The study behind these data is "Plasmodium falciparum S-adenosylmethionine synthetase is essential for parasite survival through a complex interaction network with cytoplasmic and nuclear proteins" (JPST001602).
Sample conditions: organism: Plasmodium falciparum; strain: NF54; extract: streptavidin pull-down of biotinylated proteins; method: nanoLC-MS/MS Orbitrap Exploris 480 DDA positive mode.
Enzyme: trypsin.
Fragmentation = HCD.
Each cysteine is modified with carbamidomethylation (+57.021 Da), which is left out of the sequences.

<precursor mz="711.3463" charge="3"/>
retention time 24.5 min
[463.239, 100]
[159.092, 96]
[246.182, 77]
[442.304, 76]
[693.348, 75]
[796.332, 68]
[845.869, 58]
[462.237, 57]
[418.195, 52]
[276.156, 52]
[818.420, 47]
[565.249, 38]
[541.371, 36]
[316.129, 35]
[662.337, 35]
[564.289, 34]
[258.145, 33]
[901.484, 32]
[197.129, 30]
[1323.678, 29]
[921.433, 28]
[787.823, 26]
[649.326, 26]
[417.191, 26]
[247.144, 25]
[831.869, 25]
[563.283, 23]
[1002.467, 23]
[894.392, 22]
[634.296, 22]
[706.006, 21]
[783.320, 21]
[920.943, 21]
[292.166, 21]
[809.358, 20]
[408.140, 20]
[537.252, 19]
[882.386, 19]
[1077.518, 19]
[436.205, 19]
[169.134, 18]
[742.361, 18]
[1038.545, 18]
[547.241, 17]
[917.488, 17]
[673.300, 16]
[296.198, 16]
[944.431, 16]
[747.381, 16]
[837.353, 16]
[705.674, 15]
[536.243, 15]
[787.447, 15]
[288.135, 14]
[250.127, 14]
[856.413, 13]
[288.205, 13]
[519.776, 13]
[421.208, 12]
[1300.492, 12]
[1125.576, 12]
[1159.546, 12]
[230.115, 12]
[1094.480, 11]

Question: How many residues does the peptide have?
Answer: Residues: 18.

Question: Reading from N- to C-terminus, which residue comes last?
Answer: It is lysine (K).

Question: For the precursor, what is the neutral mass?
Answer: 2131.017 Da, the result of (m/z minus 1.00728) times 3.

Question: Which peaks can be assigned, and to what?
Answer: 169.134 internal-VP-28, 197.129 internal-VP, 246.182 y(2), 292.166 b(2), 296.198 internal-VPV, 408.140 internal-YED, 421.208 b(3), 442.304 y(4), 519.776 y(9)^2, 536.243 b(4), 541.371 y(5), 563.283 y(10)^2, 649.326 b(5), 662.337 y(12)^2, 673.300 b(11)^2, 705.674 parent-17^3, 706.006 parent-17^3 isotope, 742.361 y(13)^2, 787.447 y(7), 787.823 b(13)-17^2, 796.332 b(13)^2, 809.358 b(6), 837.353 b(14)-17^2, 845.869 b(14)^2, 856.413 y(15)^2, 894.392 b(15)^2, 901.484 y(8), 920.943 y(16)^2, 1002.467 y(17)^2, 1038.545 y(9), 1094.480 b(9), 1125.576 y(10), 1323.678 y(12)

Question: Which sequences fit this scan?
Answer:
  KYEDICPTSHNMDVPVVK (very strong)

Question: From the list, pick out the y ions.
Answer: y2, y4, y5, y7, y8, y9, y10, y12, y13, y15, y16 and y17.